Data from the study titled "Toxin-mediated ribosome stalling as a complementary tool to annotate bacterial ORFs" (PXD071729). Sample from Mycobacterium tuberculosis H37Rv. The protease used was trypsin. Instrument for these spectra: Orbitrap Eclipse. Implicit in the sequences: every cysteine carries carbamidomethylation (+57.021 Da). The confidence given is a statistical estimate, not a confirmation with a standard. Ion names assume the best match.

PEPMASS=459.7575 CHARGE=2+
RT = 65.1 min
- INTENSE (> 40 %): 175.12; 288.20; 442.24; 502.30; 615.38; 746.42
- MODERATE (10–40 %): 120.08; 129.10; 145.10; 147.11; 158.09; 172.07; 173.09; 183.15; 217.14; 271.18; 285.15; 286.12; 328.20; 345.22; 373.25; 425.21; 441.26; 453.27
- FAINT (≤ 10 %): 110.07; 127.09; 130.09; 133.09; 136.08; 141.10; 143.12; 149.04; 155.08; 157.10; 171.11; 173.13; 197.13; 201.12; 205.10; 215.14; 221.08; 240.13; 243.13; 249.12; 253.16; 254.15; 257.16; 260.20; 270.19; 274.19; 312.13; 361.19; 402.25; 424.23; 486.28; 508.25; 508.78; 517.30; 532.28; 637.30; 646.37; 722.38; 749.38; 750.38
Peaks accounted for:
- 175.12: y(1) +R
- 274.19: y(2) +V
- 373.25: y(3) +V
- 502.30: y(4) +E
- 615.38: y(5) +L
- 746.42: y(6) +M
- 173.09: b(2) +AT
- 158.09: y(1)-NH3
- 257.16: y(2)-NH3
- 155.08: b(2)-H2O
- 286.12: b(3)-H2O
- 145.10: a(2)
- 215.14: internal-LE-CO
- 243.13: internal-LE
Interpretation: ATMLEVVR, 99%
Modifications: none
Monoisotopic mass: 917.5004 Da
Share of listed intensity explained: 43%
Cleavages seen: 6 of 7
From protein: Imidazole glycerol phosphate synthase subunit HisF (hisF, P9WMM3)
Position in protein: 71-78
Species: Mycobacterium tuberculosis
Observed mass: 917.500 Da
Order not shown by the fragments: A1-T2